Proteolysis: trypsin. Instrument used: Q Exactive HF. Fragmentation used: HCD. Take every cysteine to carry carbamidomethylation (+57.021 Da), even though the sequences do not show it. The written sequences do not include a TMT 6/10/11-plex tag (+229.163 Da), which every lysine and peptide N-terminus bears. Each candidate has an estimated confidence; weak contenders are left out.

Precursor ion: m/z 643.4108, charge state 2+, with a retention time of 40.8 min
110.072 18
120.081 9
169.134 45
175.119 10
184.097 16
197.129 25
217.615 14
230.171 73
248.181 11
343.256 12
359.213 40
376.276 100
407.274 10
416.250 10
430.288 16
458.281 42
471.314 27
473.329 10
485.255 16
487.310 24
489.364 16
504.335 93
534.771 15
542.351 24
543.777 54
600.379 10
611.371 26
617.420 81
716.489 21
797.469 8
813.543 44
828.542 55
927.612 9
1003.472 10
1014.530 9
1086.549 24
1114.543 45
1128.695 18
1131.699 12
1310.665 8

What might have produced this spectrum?
EVPIEIK
Posterior probability: 0.95

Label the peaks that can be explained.
cleaved tag = 230.171; b1 = 359.213; y1 = 376.276; a2 = 430.288; b2 = 458.281; y2 = 489.364; b5 = 797.469; y5 = 828.542; y6 = 927.612

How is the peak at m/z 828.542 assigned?
The peak at m/z 828.542 belongs to y5, i.e. the last 5 residues (PIEIK), charge 1+.

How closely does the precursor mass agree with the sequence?
The theoretical m/z is 643.4102, which gives an error of +0.9 ppm.